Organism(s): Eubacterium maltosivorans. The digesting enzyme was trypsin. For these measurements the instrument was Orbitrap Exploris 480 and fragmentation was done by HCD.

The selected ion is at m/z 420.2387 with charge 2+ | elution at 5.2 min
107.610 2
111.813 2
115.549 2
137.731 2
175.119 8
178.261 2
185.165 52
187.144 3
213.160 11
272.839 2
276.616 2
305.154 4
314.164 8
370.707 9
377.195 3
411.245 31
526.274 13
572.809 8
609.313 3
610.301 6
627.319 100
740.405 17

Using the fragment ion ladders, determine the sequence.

Precursor m/z 420.2387, charge 2+, neutral mass 838.463 Da.

y series | from C-terminus | start H2O + H+ (19.018):
y1 175.119: +156.101 = R
y3 411.245: +236.126 = perhaps H + V (order unknown)
y4 526.274: +115.029 = D
y5 627.319: +101.045 = T
y6 740.405: +113.086 = L/I
Step from the final y ion to the whole peptide (MH+): 99.07 = V

Together the steps give VLTD<gap 236.126>R, with each open stretch written as its mass. Leu and Ile weigh the same, so both are written L.

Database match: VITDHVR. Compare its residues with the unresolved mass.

The gap of 236.126 is HV, calculated 236.127.
Its calculated mass is 838.466 Da, and the precursor gives 838.463.

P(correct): 0.99
Assignments: 175.119 (y1), 411.245 (y3), 526.274 (y4), 627.319 (y5), 314.164 (y5(2+)), 740.405 (y6), 370.707 (y6(2+)), 213.160 (b2), 609.313 (y5-H2O), 610.301 (y5-NH3), 185.165 (a2)